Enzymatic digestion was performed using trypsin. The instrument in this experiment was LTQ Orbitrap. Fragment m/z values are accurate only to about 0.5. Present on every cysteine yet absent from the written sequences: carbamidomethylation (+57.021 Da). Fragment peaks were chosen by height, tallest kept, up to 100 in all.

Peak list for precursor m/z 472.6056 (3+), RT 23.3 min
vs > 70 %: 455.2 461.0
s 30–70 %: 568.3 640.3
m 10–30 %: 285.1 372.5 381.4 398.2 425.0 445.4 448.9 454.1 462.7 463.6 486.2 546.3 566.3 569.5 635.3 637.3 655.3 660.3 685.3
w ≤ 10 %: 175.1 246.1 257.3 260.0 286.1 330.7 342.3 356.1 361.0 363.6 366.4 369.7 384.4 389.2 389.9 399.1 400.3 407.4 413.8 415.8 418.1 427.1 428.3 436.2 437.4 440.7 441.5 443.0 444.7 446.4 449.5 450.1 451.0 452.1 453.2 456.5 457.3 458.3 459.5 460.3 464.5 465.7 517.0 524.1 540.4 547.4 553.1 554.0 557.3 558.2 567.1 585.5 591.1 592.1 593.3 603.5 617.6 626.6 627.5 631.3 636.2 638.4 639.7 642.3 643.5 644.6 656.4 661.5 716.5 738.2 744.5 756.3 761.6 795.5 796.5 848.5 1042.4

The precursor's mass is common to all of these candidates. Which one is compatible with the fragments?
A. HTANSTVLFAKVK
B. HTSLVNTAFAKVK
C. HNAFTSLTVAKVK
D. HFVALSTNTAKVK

D, which is HFVALSTNTAKVK. Matched b and y ions per candidate: 11 for A, 8 for B, 9 for C and 23 for D.

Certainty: confident, 99%
Peaks accounted for: y_2 = 246.1 | b_2 = 285.1 | y_6^2+ = 330.7 | y_7^2+ = 381.4 | y_8-18^2+ = 415.8 | y_8^2+ = 425.0 | y_4 = 445.4 | y_4 iso1 = 446.4 | b_4 = 455.2 | b_9^2+ = 486.2 | y_10^2+ = 517.0 | y_5 = 546.3 | y_5 iso1 = 547.4 | y_11^2+ = 566.3 | b_5 = 568.3 | b_12^2+ = 635.3 | b_6-18 = 637.3 | b_6-18 iso1 = 638.4 | y_12^2+ = 640.3 | b_6 = 655.3 | b_6 iso1 = 656.4 | y_6 = 660.3 | b_7 = 756.3 | y_7 = 761.6 | y_8 = 848.5 | b_10 = 1042.4